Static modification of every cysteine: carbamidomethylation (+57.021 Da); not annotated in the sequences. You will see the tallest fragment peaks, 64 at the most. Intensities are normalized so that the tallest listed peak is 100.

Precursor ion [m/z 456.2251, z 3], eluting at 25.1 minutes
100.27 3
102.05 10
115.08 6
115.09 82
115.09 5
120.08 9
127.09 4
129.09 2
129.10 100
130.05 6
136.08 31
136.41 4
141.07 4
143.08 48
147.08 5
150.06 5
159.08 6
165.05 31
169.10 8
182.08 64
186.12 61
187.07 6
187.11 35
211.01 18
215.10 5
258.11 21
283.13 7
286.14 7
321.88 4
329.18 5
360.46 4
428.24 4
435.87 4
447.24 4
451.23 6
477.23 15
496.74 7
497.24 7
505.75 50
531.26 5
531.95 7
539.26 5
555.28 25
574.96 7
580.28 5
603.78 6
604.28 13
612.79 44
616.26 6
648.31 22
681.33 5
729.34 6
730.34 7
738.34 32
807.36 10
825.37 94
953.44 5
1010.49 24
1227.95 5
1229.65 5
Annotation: 102.05: imm. E, 115.09: a2, 120.08: imm. F, 141.07: int GT-H2O, 143.08: b2, 159.08: int GT, 186.12: int GK, 187.07: int AD, 187.11: int DV-CO, 215.10: int DV, 258.11: b3, 286.14: int ADV, 451.23: y3, 477.23: y8²⁺, 496.74: y9-H2O²⁺, 497.24: y9-NH3²⁺, 505.75: y9²⁺, 555.28: y10²⁺, 580.28: y4, 603.78: y11-H2O²⁺, 604.28: y11-NH3²⁺, 612.79: y11²⁺, 648.31: y12²⁺, 681.33: y5, 738.34: y6, 807.36: y7-H2O, 825.37: y7, 1010.49: y9
Peptide call: AADVGKSGTEREF (confident)
Formula: C57H91N17O22
Intensity explained: 63%
Bonds covered: 10 of 12
From protein: ADP/ATP translocase 3 (SLC25A6, P12236)
Protein's organism: Homo sapiens

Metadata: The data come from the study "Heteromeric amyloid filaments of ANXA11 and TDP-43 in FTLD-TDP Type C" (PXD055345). The sample analysed here came from Homo sapiens. Recorded for this sample: material: prefrontal cortex, sarkosyl-insoluble filament extract; clinical group: FTLD-TDP type C; extract: sarkosyl-insoluble, chymotrypsin digest; fraction: 5. enzyme=chymotrypsin. The peptide ions were fragmented by HCD; the mass spectrometer was Q Exactive Plus.